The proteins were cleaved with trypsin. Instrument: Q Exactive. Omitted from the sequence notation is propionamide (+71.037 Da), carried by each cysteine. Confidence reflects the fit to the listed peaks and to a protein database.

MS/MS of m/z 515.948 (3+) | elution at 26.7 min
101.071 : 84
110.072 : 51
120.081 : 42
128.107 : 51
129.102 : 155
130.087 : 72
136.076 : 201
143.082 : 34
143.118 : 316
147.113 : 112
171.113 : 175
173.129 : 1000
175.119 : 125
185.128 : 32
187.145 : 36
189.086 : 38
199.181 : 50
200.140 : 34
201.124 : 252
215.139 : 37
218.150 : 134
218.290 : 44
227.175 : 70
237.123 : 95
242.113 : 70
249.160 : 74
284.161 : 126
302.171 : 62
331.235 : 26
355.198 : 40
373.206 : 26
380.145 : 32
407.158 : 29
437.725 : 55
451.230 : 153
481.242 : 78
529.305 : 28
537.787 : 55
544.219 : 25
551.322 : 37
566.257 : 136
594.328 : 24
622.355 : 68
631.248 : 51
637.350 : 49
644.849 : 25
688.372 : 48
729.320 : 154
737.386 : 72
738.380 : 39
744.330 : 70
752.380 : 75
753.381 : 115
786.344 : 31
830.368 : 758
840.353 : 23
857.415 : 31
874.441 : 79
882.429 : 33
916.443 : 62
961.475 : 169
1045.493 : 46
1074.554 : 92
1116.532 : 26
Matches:
- VASTIISHDAGYIAK [99%]
Monoisotopic mass: 1544.8199 Da
Share of listed intensity explained: 40%
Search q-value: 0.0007
Neutral mass: 1544.822 Da
Peak assignments:
147.113	y1
218.150	y2
331.235	y3
551.322	y5
622.355	y6
737.386	y7
874.441	y8
437.725	y8++
961.475	y9
481.242	y9++
1074.554	y10
537.787	y10++
594.328	y11++
644.849	y12++
688.372	y13++
171.113	b2
129.102	y1-H2O
130.087	y1-NH3
200.140	y2-H2O
201.124	y2-NH3
857.415	y8-NH3
143.118	a2
284.161	int. STI-H2O
302.171	int. STI
373.206	int. ASTI
407.158	int. DAGY
110.072	H immonium
136.076	Y immonium